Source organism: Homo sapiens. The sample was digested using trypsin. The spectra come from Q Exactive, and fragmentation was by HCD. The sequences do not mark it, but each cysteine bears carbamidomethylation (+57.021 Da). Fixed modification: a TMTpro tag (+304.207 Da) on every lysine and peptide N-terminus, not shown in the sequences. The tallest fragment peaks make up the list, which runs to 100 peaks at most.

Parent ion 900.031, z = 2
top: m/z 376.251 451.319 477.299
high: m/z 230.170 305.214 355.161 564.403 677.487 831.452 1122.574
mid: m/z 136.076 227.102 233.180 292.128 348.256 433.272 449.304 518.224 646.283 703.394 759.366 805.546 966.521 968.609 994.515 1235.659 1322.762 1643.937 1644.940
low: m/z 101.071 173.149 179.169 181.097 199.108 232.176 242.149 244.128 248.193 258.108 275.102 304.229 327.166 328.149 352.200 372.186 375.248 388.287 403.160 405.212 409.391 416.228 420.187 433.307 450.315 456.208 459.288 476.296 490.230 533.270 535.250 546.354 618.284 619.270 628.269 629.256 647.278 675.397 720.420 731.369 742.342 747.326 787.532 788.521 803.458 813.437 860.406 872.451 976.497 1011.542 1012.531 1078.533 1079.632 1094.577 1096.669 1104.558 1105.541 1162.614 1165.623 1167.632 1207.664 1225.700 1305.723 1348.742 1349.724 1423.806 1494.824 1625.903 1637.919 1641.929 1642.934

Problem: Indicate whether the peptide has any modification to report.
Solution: No modification to report.

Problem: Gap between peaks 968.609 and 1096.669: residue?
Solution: The difference is 128.060, which corresponds to glutamine (Q), residue mass 128.059.

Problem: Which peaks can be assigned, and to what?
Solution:
y1 451.32
y2 564.40
y3 677.49
y4 805.55
y5 968.61
y6 1096.67
y7 1225.70
y8 1322.76
y9 1423.81
b1 376.25
b2 477.30
b4 703.39
b5 831.45
b6 994.52
b7 1122.57
b8 1235.66
b9 1348.74
y1-18 433.31
y4-18 787.53
y4-17 788.52
y5-17^2 476.30
y6-17 1079.63
b2-18 459.29
b5-18 813.44
b6-18 976.50
b7-18 1104.56
b7-17 1105.54
a1 348.26
a2 449.30
a3 546.35
a4 675.40
a5 803.46
a6 966.52
a7 1094.58
a8 1207.66
internal TP-18 181.10
internal TP 199.11
internal PE 227.10
internal QI 242.15
internal EQ 258.11
internal QY 292.13
internal TPE 328.15
internal PEQ 355.16
internal YQI 405.21
internal QYQ 420.19
internal TPEQ 456.21
internal PEQY 518.22
internal QYQI 533.27
internal PEQYQ 646.28
internal PEQYQI 759.37
imm. Q 101.07
imm. Y 136.08
whole tag 305.21

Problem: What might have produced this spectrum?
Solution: ATPEQYQILK
Probability correct: 99%